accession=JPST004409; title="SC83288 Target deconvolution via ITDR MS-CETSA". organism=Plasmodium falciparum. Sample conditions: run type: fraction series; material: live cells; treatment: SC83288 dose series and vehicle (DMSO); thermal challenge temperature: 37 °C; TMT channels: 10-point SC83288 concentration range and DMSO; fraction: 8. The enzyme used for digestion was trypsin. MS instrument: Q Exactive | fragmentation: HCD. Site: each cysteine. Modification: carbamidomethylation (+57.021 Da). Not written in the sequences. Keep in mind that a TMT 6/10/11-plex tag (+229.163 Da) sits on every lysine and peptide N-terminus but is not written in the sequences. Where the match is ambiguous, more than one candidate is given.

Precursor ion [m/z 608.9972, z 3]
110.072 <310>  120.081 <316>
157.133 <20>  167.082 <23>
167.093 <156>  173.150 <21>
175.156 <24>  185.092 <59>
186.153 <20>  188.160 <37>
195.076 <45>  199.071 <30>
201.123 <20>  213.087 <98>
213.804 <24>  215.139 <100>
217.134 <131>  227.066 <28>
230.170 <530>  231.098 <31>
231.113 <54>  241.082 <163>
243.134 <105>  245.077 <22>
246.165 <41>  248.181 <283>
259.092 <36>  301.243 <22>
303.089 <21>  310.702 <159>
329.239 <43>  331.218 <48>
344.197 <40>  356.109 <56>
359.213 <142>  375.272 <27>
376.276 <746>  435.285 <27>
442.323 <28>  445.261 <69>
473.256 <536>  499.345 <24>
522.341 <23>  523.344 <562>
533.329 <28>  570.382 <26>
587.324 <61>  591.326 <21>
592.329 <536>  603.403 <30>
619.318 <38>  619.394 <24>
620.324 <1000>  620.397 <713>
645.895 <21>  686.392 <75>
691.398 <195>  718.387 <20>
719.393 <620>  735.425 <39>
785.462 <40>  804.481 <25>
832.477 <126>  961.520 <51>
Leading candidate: ENFVIEEDPFK
Match probability: 99%
PTMs: only the fixed ones
Calculated monoisotopic mass: 1823.9711 Da
Precursor mass error: -0.7 ppm
Bonds covered: 10 of 10
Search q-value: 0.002
Source protein: Erythrocyte membrane-associated giant protein antigen 332 (Q9U459)
Organism: Plasmodium falciparum
Neutral mass: 1823.970 Da
Residues whose order the peaks leave open: none
Fragment annotation:
* 620.324 = b3
* 376.276 = y1
* 620.397 = y3
* 719.393 = b4
* 523.344 = y2
* 473.256 = b2
* 592.329 = a3
* 230.170 = whole tag
* 120.081 = imm(F)
* 691.398 = a4
* 241.082 = internal-EE-H2O
* 310.702 = y3^2+
* 359.213 = b1
* 832.477 = b5
* 243.134 = internal-IE
* 215.139 = internal-IE-CO
* 213.087 = internal-DP
* 445.261 = a2
* 185.092 = internal-DP-CO
* 961.520 = b6
* 331.218 = a1
* 735.425 = y4
* 259.092 = internal-EE
* 231.098 = internal-EE-CO
* 227.066 = internal-ED-H2O
* 804.481 = a5
* 245.077 = internal-ED